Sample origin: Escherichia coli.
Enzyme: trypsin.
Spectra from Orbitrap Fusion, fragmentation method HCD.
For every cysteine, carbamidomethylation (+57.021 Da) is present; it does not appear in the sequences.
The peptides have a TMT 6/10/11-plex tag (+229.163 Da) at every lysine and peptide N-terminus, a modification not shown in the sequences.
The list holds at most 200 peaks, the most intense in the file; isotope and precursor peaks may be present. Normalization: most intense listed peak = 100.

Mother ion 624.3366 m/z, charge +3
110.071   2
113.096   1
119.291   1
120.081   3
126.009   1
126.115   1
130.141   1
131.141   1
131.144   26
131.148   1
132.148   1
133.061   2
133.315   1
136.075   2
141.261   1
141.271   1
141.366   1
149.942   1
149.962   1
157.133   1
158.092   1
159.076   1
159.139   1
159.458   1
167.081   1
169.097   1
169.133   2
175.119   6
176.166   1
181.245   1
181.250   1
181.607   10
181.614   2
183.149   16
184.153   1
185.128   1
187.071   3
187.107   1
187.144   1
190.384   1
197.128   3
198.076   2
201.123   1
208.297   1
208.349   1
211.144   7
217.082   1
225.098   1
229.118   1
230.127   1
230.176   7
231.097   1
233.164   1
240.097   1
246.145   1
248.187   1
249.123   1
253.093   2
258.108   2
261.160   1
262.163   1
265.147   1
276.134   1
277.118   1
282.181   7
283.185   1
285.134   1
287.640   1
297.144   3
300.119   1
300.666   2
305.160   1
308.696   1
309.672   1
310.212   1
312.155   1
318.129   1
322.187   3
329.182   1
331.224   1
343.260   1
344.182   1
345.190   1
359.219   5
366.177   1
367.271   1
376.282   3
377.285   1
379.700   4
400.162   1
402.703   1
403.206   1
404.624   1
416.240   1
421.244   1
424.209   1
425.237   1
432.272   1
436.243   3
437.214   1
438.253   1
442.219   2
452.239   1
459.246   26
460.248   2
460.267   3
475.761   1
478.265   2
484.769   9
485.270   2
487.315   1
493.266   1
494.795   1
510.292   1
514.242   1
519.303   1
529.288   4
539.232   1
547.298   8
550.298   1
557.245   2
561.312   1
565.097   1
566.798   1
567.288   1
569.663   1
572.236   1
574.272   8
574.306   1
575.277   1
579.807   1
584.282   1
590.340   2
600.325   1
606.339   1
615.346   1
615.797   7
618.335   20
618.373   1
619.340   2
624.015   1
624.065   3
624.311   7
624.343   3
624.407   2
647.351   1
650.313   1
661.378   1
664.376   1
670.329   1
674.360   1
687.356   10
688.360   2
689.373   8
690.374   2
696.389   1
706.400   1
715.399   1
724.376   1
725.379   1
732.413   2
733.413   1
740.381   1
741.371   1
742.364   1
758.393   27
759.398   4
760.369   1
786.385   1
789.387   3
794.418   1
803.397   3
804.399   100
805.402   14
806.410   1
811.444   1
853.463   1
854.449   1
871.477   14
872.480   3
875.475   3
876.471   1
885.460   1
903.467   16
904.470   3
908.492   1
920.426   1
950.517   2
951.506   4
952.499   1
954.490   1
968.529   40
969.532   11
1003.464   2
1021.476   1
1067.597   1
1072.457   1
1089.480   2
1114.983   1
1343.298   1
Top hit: ETSAADVPLAIDHFR [very high]
Molecular formula: C80[13C]4H132N21[15N]O26; Monoisotopic mass: 1869.9788 Da; Bonds covered: 11 of 14; From protein: Aldehyde dehydrogenase B (aldB, P37685); Protein positions: 118-132; Residues whose order the peaks leave open: E1-A4
Peak assignments:
110.071,imm H
120.081,imm F
126.115,reporter ion
130.141,reporter ion
131.141,reporter ion
131.144,reporter ion
131.148,reporter ion
132.148,reporter ion 13C
157.133,internal LA-CO
158.092,y(1)-NH3
159.076,internal SA
169.133,internal VP-CO
175.119,y(1)
183.149,internal PL-CO
184.153,internal PL-CO 13C
185.128,internal LA
187.071,internal AD
197.128,internal VP
201.123,internal ID-CO
211.144,internal PL
225.098,internal DH-CO
229.118,internal ID
230.127,y(3)^2
253.093,internal DH
258.108,internal AAD
282.181,internal PLA
283.185,internal PLA 13C
285.134,internal HF
287.640,y(4)^2
305.160,y(2)-NH3
310.212,internal VPL
312.155,internal DVP
322.187,y(2)
344.182,y(5)^2
366.177,internal IDH
379.700,y(6)^2
400.162,internal DHF
425.237,internal DVPL
436.243,y(7)^2
437.214,internal AIDH
442.219,y(3)-NH3
459.246,y(3)
460.248,y(3) 13C
475.761,y(8)-H2O^2
484.769,y(8)^2
485.270,y(8)^2 13C
510.292,internal PLAID
519.303,a(3)
557.245,y(4)-NH3
574.272,y(4)
575.277,y(4) 13C
618.335,b(4)
619.340,b(4) 13C
647.351,internal PLAIDH
670.329,y(5)-NH3
687.356,y(5)
688.360,y(5) 13C
689.373,b(5)
690.374,b(5) 13C
740.381,y(6)-H2O
741.371,y(6)-NH3
758.393,y(6)
759.398,y(6) 13C
786.385,b(6)-H2O
804.399,b(6)
805.402,b(6) 13C
806.410,b(6) 13C2
853.463,y(7)-H2O
854.449,y(7)-NH3
871.477,y(7)
872.480,y(7) 13C
903.467,b(7)
904.470,b(7) 13C
950.517,y(8)-H2O
951.506,y(8)-NH3
968.529,y(8)
969.532,y(8) 13C
1067.597,y(9)